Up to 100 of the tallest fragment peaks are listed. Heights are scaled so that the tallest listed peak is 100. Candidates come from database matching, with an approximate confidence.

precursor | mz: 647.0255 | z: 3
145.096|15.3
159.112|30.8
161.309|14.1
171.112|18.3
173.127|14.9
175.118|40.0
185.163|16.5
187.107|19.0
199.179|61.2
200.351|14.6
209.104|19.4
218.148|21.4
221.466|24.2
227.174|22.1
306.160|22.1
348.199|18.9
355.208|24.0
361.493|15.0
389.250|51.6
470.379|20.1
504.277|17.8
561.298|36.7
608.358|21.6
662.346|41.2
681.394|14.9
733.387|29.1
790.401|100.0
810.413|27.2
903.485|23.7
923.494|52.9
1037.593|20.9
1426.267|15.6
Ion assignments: y1 +R at 175.12; y3 +LT at 389.25; y4 +D at 504.28; y5 +G at 561.30; y6 +T at 662.35; y7 +A at 733.39; y8 +G at 790.40; y9 +L at 903.49; b2 +SV at 187.11; b7 at 810.41; b8 +I at 923.49; a2 at 159.11; int(LG) at 171.11; int(II-CO) at 199.18; int(II) at 227.17; int(PHLFI) at 608.36
Peptide candidates:
1) SVEPHLFIILGATGDLTR | near certain
PTMs: none; Molecular formula: C88H143N23O26; Calculated mass: 1938.0575 Da; Precursor error: -1.4 ppm; Matched intensity: 67%; Bonds covered: 11 of 17; Source protein: Glucose-6-phosphate 1-dehydrogenase (zwf2, A0A0K2GC32); Species: Nitrospira moscoviensis; Observed mass: 1938.055 Da

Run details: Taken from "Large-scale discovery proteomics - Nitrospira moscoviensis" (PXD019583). Sample species: Nitrospira moscoviensis. Digestion of the proteins employed trypsin. Instrument = Q Exactive.